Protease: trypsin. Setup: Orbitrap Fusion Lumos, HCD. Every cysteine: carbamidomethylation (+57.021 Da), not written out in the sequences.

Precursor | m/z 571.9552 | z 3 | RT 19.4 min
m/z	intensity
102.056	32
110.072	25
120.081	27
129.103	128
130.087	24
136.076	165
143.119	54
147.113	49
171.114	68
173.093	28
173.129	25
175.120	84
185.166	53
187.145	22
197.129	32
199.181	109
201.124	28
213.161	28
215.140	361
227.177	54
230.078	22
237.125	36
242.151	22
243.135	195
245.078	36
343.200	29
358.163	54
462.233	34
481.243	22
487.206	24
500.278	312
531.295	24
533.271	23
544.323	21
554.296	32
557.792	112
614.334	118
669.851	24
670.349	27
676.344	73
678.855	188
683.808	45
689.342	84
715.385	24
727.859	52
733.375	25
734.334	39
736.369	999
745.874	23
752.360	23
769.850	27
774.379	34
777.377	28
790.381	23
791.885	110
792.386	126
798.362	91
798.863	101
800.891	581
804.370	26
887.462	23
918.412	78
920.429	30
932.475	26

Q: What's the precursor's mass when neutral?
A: Taking the proton mass 1.00728 off the m/z and then multiplying by 3 gives 1712.844 Da.

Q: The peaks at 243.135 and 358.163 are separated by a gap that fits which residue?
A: The spacing comes out at 115.028. That corresponds to aspartate (D), residue mass 115.027.

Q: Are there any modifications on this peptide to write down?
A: None to report.

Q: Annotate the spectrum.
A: 102.056 -> imm. E, 175.120 -> y(1), 215.140 -> a(2), 243.135 -> b(2), 245.078 -> ED internal, 358.163 -> b(3), 487.206 -> b(4), 500.278 -> y(9)^2, 544.323 -> y(5), 557.792 -> y(10)^2, 614.334 -> y(11)^2, 669.851 -> y(12)-H2O^2, 670.349 -> y(12)-NH3^2, 678.855 -> y(12)^2, 715.385 -> y(7), 727.859 -> y(13)-NH3^2, 736.369 -> y(13)^2, 791.885 -> y(14)-H2O^2, 792.386 -> y(14)-H2O^2 isotope, 800.891 -> y(14)^2

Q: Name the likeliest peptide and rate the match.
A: IEDELDQRGNANIAR
Match confidence: 99%
Competing matches: none

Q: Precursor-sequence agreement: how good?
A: Compared with the calculated m/z (571.9553), the error amounts to -0.2 ppm.

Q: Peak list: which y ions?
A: y1, y5, y7, y9, y10, y11, y12, y13 and y14.